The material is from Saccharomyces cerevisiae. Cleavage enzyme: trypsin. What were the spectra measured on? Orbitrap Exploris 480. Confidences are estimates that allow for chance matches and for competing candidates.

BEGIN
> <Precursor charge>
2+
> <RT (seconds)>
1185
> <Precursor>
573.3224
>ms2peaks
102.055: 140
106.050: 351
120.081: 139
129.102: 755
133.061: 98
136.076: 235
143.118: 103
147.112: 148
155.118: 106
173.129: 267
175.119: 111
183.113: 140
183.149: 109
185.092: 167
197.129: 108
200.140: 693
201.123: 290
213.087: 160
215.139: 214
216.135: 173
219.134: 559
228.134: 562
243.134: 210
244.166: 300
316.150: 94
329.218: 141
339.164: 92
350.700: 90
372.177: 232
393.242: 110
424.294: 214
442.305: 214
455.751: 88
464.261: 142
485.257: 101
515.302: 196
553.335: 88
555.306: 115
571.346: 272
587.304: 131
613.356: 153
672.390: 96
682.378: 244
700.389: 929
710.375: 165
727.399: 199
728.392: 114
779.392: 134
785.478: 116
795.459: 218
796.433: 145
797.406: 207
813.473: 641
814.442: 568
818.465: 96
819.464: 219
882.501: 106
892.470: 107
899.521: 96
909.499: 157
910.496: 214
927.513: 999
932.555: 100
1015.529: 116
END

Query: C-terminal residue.
S (serine).

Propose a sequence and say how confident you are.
{"LSKLEEINLS": "very strong"}

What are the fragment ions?
106.050 is y1, 219.134 is y2, 201.123 is b2, 329.218 is b3, 442.305 is b4, 571.346 is b5, 700.389 is b6, 350.700 is b6^2, 813.473 is b7, 927.513 is b8, 464.261 is b8^2, 316.150 is y3-NH3, 1015.529 is y9-NH3, 183.113 is b2-H2O, 424.294 is b4-H2O, 553.335 is b5-H2O, 682.378 is b6-H2O, 795.459 is b7-H2O, 909.499 is b8-H2O, 910.496 is b8-NH3, 455.751 is b8-NH3^2, 173.129 is a2, 672.390 is a6, 785.478 is a7, 899.521 is a8, 200.140 is internal IN-CO, 215.139 is internal LE-CO, 216.135 is internal SK, 228.134 is internal IN, 243.134 is internal LE, 372.177 is internal LEE, 102.055 is immonium E

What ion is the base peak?
m/z 927.513, ion b8, the first 8 residues (LSKLEEIN), charge 1+.

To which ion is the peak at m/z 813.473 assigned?
m/z 813.473 represents b7, namely the first 7 residues (LSKLEEI), charge 1+.

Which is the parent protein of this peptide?
Protein DIA2 (DIA2, Q08496), residues 616 to 625.

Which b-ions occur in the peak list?
b2, b3, b4, b5, b6, b7 and b8.